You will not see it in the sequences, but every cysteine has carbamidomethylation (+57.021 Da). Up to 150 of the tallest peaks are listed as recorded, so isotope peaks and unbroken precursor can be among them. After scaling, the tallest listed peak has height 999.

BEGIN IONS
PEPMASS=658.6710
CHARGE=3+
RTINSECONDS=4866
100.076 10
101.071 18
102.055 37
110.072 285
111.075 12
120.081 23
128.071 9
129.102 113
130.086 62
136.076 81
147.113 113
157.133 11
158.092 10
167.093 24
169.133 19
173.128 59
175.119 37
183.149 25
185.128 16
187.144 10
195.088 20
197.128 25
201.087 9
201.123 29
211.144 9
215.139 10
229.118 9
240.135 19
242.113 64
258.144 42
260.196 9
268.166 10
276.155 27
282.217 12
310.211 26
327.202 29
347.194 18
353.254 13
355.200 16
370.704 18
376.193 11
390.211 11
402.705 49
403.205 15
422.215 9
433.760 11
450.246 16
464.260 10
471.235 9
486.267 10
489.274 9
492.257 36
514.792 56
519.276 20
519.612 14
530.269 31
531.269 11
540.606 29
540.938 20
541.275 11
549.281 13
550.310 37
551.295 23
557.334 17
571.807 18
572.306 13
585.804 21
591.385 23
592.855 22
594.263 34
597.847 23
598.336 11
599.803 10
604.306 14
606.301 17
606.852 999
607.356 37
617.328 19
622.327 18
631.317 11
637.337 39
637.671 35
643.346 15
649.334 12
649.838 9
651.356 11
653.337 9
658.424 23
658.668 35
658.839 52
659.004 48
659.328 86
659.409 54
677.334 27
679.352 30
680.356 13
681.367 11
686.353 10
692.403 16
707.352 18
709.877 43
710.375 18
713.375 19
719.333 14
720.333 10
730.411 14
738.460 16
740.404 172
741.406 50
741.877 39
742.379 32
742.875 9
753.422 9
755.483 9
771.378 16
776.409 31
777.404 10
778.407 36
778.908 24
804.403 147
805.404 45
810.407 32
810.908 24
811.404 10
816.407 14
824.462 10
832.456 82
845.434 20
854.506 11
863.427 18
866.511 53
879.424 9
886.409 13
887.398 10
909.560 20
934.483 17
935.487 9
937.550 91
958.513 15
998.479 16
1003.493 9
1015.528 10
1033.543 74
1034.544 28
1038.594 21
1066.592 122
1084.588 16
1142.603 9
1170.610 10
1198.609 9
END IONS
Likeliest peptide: [+27.9949]-VNIHGGAVSLGHPIGM[+15.9949]SGAR
Estimated confidence: 80%
Measured neutral mass: 1972.991 Da
Marked peaks:
mz,ion
110.07,imm H
740.40,y8-CH4SO
804.40,y8
1033.54,b11
242.11,b2
741.41,y8-CH4SO isotope
402.71,y8(2+)
659.00,parent(3+) isotope
805.40,y8 isotope
709.88,y16-CH4SO(2+)
258.14,int AVS
637.34,parent-CH4SO(3+)
741.88,y16(2+)
175.12,y1
778.41,y17-CH4SO(2+)
492.26,b4
637.67,parent-CH4SO(3+) isotope
658.67,parent(3+)
594.26,y6
742.38,y16(2+) isotope
810.41,y17(2+)
530.27,y6-CH4SO
776.41,b8
327.20,a3
540.61,y17(3+)
1034.54,b11 isotope
677.33,b7
810.91,y17(2+) isotope
778.91,y17-CH4SO(2+) isotope
585.80,b12(2+)
845.43,b9-H2O
540.94,y17(3+) isotope
713.38,y15(2+)
240.14,int AVS-H2O
710.38,y16-CH4SO(2+) isotope
707.35,y7
370.70,y8-CH4SO(2+)
863.43,b9
606.30,b6
934.48,y10-CH4SO
998.48,y10
355.20,b3
958.51,b10-H2O
403.21,y8(2+) isotope
549.28,b5
111.08,imm H isotope
649.33,y13(2+)
541.28,y17(3+) 2nd isotope
390.21,y4
681.37,y15-CH4SO(2+)
531.27,y6-CH4SO isotope
1015.53,b11-H2O
268.17,int PIG
811.40,y17(2+) 2nd isotope
100.08,a1
158.09,y1-NH3
464.26,a4
599.80,y12(2+)
1170.61,b12
422.22,int NIHG
128.07,b1
1142.60,a12
742.88,y16(2+) 2nd isotope
649.84,y13(2+) isotope
1198.61,y12
935.49,y10-CH4SO isotope
471.24,y9(2+)

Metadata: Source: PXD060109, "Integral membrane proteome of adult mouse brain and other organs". Taxon: Mus musculus. Sample details: genotype: wild type; material: heart; extract: integral membrane fraction (carbonate-extracted); time: adult. Protease used: trypsin.